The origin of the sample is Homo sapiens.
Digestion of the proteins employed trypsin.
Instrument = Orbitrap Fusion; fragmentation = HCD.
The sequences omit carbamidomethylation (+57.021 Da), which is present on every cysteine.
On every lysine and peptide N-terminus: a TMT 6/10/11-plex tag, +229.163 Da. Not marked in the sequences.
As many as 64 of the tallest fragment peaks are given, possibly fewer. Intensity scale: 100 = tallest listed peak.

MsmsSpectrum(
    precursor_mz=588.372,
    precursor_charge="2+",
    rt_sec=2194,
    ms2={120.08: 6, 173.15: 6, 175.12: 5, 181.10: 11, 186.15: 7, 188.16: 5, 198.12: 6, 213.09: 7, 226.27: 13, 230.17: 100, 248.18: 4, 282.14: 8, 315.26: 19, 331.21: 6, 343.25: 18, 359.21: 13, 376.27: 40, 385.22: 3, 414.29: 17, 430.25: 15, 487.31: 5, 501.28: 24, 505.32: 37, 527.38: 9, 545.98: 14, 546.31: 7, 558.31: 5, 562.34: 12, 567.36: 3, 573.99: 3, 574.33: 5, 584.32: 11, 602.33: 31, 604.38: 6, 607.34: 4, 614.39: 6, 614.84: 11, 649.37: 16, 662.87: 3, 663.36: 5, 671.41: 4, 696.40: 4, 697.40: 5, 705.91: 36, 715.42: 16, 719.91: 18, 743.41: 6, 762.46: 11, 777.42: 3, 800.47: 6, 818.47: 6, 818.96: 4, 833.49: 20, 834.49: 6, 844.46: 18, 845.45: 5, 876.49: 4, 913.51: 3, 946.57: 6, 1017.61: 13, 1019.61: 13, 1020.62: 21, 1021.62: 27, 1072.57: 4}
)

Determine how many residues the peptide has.
Residues: 7.

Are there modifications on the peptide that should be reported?
No, nothing to report.

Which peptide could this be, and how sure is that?
- IALSGEK | 85%
- LALSGEK | 10%
The sequence fits with Ile and with Leu.

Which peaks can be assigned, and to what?
376.27 y1, 505.32 y2, 562.34 y3, 649.37 y4, 762.46 y5, 833.49 y6, 343.25 b1, 414.29 b2, 527.38 b3, 800.47 b6, 487.31 y2-H2O, 315.26 a1, 230.17 whole tag